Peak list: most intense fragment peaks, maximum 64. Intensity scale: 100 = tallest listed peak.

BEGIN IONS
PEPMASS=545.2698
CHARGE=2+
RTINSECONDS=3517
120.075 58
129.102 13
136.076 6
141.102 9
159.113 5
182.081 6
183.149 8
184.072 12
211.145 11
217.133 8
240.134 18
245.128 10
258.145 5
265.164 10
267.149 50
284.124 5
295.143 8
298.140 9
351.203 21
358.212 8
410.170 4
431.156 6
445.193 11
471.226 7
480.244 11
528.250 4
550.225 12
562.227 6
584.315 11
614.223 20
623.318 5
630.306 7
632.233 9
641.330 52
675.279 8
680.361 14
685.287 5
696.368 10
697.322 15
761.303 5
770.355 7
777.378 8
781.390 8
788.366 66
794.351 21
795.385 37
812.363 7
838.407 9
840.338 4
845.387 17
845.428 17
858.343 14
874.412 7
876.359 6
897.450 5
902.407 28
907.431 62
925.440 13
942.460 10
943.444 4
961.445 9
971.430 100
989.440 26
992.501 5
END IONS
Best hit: FFDSIEKGF, 99%
Modified residues: none | Formula: C53H72N10O15 | Calculated monoisotopic mass: 1088.5179 Da | Error: +6.6 ppm | Share of listed intensity explained: 19% | Backbone bonds with an ion: 5 of 8 | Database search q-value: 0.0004 | Source protein: DNA topoisomerase 2-binding protein 1 (TOPBP1, Q92547) | Residues: 267-275 | Precursor neutral mass: 1088.525 Da
Matched peaks: 267.149 = a2, 795.385 = y7, 351.203 = y3, 680.361 = y6, 925.440 = y8-NH3, 445.193 = internal DSIE, 480.244 = y4, 942.460 = y8, 777.378 = y7-H2O, 295.143 = b2, 410.170 = b3

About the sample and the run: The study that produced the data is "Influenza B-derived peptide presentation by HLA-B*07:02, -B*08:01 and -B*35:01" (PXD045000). The specimen is from Homo sapiens. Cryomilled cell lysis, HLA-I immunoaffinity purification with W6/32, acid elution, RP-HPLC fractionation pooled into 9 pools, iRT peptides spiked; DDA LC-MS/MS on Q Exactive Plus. Protease: none.